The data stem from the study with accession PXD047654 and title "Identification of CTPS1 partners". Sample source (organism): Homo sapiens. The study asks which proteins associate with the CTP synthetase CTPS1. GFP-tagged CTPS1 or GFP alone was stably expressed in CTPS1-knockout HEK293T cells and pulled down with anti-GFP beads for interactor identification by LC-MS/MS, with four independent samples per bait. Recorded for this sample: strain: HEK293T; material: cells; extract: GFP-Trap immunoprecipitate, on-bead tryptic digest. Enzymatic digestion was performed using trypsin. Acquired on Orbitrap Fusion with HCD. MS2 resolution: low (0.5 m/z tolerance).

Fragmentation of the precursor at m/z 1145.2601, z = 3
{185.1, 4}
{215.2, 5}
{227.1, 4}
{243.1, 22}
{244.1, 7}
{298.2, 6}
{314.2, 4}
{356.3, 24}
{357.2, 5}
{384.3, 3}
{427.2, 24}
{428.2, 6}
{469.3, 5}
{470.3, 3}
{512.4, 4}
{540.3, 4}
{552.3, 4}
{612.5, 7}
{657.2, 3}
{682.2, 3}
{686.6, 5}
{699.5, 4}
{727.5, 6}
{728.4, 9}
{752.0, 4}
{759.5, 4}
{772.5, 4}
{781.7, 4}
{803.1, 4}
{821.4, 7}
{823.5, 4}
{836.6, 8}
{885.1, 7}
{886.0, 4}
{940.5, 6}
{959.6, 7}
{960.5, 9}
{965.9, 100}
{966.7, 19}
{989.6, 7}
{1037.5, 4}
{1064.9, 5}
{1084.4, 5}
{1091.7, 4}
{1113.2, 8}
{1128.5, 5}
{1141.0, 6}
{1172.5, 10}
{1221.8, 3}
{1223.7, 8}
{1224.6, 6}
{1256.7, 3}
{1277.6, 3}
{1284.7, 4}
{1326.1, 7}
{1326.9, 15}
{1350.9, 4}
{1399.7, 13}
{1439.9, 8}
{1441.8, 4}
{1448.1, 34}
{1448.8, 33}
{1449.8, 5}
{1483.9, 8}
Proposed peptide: IEILAPPNGSVPGDRITFDAFPGEPDKELNPK
Match probability: 90%
Modified residues: none
Theoretical neutral mass: 3432.7565 Da
Intensity explained: 47%
Backbone bonds with an ion: 12 of 31
Protein's organism: Homo sapiens
Observed mass: 3432.758 Da
What each peak is: 215.2 is a2; 227.1 is y2-NH3; 243.1 is b2; 356.3 is b3; 357.2 is b3 isotope; 469.3 is b4; 512.4 is a5; 540.3 is b5; 612.5 is y11^2; 728.4 is y6; 940.5 is y8; 965.9 is y27^3; 1037.5 is y18^2; 1091.7 is b11; 1172.5 is y21^2; 1221.8 is y22^2; 1223.7 is y11; 1224.6 is y11 isotope; 1350.9 is y25^2; 1441.8 is y13; 1448.1 is y27^2